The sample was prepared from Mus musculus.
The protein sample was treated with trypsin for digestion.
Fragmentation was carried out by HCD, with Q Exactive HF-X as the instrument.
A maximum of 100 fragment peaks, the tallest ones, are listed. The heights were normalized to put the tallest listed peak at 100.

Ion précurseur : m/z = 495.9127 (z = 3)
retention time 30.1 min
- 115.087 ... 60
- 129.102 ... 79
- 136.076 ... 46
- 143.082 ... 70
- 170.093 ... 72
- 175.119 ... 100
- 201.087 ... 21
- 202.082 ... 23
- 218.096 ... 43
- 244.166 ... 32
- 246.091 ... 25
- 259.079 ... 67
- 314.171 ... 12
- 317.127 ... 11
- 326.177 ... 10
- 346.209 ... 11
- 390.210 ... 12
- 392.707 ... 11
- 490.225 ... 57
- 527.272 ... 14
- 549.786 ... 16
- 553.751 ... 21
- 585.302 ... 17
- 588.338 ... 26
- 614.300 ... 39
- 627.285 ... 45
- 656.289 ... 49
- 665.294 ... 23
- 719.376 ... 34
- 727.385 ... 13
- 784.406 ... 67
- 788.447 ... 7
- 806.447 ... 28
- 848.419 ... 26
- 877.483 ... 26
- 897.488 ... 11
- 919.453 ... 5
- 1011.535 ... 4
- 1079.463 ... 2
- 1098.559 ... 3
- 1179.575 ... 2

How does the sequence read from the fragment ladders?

The precursor at m/z 495.9127, charge 3+, has a neutral mass of 1484.716 Da.

The y-ion series, read from the C-terminus, with a start of 19.018 (water plus a proton):
y1 175.119: +156.101 = R
y3 390.210: +215.091 = perhaps N + T, or Q + S (order unknown)
y4 527.272: +137.062 = H
y5 614.300: +87.028 = S
y6 727.385: +113.085 = L/I
y7 784.406: +57.021 = G
y8 897.488: +113.082 = L/I
y9 1011.535: +114.047 = N
y10 1098.559: +87.024 = S
Taking the last y ion from MH+ leaves 387.16 = a gap (residues unknown)

b ions: N-terminus first, starting mass one proton (1.007):
b2 246.091: +245.084 = perhaps M + N (order unknown)
b3 317.127: +71.036 = A

Between the cleavages of b 317.127 and y 1098.559, by the precursor mass: 71.04 = A

These singly charged ions give only part of the sequence: [245.084 Da]AASNLGLSH[215.091 Da]R. Read L as L or I.

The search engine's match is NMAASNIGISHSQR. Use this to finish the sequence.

245.084 Da is NM, whose residues add up to 245.083.
215.091 Da is SQ, whose residues add up to 215.091.
Total: 1484.715 Da calculated, 1484.716 Da from the precursor.

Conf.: secure, 99%
Peak identities: 175.119 [y1]; 218.096 [a2]; 246.091 [b2]; 317.127 [b3]; 390.210 [y3]; 392.707 [y7++]; 527.272 [y4]; 549.786 [y10++]; 585.302 [y11++]; 614.300 [y5]; 727.385 [y6]; 784.406 [y7]; 897.488 [y8]; 1011.535 [y9]; 1098.559 [y10]
Likely also present: AAEMELQAK (2+), giving 143.082 [b2]; 346.209 [y3]; 588.338 [y5]; 719.376 [y6]; 848.419 [y7]; 919.453 [y8]